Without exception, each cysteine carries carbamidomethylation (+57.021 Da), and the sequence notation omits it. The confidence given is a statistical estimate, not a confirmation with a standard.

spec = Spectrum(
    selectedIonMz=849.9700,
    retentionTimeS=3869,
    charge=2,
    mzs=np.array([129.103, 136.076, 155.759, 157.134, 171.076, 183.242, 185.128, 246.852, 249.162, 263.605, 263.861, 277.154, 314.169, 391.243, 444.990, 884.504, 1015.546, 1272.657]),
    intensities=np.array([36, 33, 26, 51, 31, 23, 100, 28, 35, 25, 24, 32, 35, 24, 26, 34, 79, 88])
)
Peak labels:
y7: 884.504
y11: 1272.657
b2: 185.128
b3: 314.169
b10: 1015.546
y1-H2O: 129.103
a2: 157.134
Candidates, best first: {"ALELGTVMTVFSFRK": "probable, 90%"}
Mass error: +4.7 ppm; Share of listed intensity explained: 58%; Cleavages seen: 5 of 14; From protein: 1-phosphatidylinositol 4,5-bisphosphate phosphodiesterase gamma-2 (PLCG2, P16885); Location: 21-35; Protein's organism: Homo sapiens

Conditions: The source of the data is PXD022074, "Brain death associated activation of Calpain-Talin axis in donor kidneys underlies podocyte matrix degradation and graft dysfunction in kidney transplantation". The sample was sourced from Homo sapiens. Recorded for this sample: run type: fraction series; material: kidney cortex biopsy, pooled; fraction: gel slice 06. Protein digestion was performed with trypsin. Analysis was carried out on Q Exactive HF.